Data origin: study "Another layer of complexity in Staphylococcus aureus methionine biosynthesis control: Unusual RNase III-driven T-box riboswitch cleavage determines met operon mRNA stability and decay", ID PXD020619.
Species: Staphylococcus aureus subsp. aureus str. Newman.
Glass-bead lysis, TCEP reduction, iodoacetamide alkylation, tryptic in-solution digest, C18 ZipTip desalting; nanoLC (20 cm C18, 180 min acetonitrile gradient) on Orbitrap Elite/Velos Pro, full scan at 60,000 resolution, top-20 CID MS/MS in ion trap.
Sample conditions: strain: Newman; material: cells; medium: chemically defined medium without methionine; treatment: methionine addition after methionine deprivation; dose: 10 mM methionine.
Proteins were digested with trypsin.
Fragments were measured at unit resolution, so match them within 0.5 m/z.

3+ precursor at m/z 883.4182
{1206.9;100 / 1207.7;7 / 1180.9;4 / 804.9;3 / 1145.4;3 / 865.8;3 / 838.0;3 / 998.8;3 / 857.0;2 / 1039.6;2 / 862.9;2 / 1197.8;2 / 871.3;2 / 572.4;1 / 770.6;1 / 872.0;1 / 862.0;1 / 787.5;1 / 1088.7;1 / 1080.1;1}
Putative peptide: HVPGVYPEDDVEKWFYDTAPQR (low, 60%)
Neutral mass: 2647.233 Da
Assignments: 998.8: y(16)++ | 1206.9: y(20)++ | 804.9: y(20)+++ | 838.0: y(21)+++